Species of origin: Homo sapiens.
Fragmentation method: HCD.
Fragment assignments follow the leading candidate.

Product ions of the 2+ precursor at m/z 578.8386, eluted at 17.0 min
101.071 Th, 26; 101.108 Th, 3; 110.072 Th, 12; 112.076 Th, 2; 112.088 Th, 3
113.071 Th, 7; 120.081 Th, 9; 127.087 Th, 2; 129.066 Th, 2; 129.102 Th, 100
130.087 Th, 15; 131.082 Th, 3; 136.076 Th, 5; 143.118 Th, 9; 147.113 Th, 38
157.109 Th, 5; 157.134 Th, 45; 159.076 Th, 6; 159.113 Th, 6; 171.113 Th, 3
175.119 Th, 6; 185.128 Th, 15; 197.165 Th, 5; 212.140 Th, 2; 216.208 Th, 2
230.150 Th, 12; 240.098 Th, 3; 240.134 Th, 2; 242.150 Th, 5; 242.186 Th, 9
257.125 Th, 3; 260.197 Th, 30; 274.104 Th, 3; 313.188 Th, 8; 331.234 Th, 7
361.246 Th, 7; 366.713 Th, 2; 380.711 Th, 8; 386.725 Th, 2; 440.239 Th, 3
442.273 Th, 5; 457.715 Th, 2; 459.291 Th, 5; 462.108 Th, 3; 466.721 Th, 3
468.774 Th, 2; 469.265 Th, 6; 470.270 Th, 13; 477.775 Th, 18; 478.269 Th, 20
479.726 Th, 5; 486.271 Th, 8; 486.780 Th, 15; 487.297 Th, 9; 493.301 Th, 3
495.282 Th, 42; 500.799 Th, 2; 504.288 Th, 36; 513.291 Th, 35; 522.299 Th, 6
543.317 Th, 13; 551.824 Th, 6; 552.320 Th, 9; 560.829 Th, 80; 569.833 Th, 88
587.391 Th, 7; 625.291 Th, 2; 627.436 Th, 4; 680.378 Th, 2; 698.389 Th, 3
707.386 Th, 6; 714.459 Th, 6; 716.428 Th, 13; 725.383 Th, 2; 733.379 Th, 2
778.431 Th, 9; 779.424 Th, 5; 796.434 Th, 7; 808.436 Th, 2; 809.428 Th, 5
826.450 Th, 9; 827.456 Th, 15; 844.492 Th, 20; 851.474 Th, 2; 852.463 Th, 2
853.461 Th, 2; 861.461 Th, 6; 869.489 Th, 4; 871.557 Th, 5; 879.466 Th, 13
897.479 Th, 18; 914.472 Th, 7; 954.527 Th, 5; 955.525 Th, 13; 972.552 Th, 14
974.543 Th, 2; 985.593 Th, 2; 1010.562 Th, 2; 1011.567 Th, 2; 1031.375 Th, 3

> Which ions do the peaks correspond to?
147.113 (y1 +K), 260.197 (y2 +L), 331.234 (y3 +A), 459.291 (y4 +Q), 587.391 (y5 +K), 716.428 (y6 +E), 844.492 (y7 +Q), 972.552 (y8 +Q), 486.780 (y8(2+)), 543.317 (y9(2+) +L), 185.128 (b2 +AL), 313.188 (b3 +Q), 698.389 (b6 +QEK), 826.450 (b7 +Q), 897.479 (b8 +A), 1010.562 (b9 +L), 129.102 (y1-H2O), 130.087 (y1-NH3), 242.186 (y2-H2O), 442.273 (y4-NH3), 827.456 (y7-NH3), 954.527 (y8-H2O), 955.525 (y8-NH3), 477.775 (y8-H2O(2+)), 478.269 (y8-NH3(2+)), 680.378 (b6-H2O), 808.436 (b7-H2O), 809.428 (b7-NH3), 879.466 (b8-H2O), 440.239 (b8-H2O(2+)), 157.134 (a2), 869.489 (a8), 569.833 (prec-H2O(2+)), 242.150 (internal LQ), 257.125 (internal QQ), 101.071 (immonium Q), 101.108 (immonium K), 1011.567 (b9 13C)

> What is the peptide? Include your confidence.
1. ALQQEKQALK (99%)

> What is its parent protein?
Ribosome quality control complex subunit NEMF (NEMF, O60524), residues 312 to 321.

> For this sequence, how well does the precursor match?
Referenced to the computed m/z of 578.8379, the error is +1.3 ppm.

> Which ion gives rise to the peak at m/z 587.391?
m/z 587.391: y5, the last 5 residues (KQALK), charge 1+.

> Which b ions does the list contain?
b2, b3, b6, b7, b8 and b9.